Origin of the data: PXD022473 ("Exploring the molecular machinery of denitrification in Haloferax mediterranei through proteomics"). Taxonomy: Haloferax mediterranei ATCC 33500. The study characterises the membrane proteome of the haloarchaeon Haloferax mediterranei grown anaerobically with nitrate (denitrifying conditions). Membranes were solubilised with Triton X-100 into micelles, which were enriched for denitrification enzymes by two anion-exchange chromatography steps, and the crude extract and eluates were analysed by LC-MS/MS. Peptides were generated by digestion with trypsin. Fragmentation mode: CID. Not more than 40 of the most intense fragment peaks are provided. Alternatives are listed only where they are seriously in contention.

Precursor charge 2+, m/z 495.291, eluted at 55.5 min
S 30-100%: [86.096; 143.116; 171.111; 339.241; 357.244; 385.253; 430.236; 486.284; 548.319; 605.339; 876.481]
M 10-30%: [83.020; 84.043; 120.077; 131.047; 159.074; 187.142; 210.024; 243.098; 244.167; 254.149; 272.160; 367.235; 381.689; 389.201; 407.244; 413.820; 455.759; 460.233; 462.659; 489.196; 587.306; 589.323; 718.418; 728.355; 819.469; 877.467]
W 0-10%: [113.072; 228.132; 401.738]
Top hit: IGTIGYPLR
Certainty: 99%
Also possible: none
Formula: C46H76N12O12
Monoisotopic mass: 988.5706 Da
Source protein: Acyl-CoA synthetase (faa1, I3R642)
Residues the ladder does not order: I4-G5, P7-R9
What each peak is: imm L/I = 86.096, a2 = 143.116, internal-GT = 159.074, b2 = 171.111, a3 = 244.167, b3-H2O = 254.149, b3 = 272.160, b4-H2O = 367.235, y3 = 385.253, y8-NH3++ = 430.236, precursor-H2O++ = 486.284, y4 = 548.319, b6-H2O = 587.306, b6 = 605.339, y6 = 718.418, y7 = 819.469, y8 = 876.481